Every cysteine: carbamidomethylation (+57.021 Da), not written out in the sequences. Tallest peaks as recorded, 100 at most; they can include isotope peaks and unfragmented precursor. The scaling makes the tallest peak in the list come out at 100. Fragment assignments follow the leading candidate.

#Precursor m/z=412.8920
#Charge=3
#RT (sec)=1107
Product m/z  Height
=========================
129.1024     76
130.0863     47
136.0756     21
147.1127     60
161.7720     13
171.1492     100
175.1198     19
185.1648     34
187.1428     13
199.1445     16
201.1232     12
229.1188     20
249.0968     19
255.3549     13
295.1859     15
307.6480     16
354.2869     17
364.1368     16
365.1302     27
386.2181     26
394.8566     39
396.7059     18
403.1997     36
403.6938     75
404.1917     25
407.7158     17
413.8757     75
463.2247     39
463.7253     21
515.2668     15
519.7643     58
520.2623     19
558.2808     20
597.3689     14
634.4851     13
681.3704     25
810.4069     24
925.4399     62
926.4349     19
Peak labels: 175.1198 (y1), 681.3704 (y5), 810.4069 (y6), 925.4399 (y7), 463.2247 (y7(2+)), 519.7643 (y8(2+)), 199.1445 (b2), 396.7059 (y6-H2O(2+)), 171.1492 (a2), 136.0756 (imm. Y), 463.7253 (y7(2+)+i), 520.2623 (y8(2+)+i), 926.4349 (y7+i)
Best match: VVLDETNKYR
Estimated confidence: almost certain
PTMs: none
Elemental formula: C54H89N15O18
Monoisotopic mass: 1235.6510 Da
Explained intensity: 37%
Bonds covered: 5 of 9
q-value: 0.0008
Measured neutral mass: 1235.654 Da
Order taken from the database: T6-Y9

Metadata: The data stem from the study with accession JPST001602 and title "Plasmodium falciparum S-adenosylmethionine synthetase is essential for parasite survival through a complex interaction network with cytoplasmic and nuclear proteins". Experimental condition: organism: Plasmodium falciparum; strain: NF54; extract: streptavidin pull-down of biotinylated proteins; method: nanoLC-MS/MS Orbitrap Exploris 480 DDA positive mode. Peptides were generated by digestion with trypsin. The fragments were produced by HCD.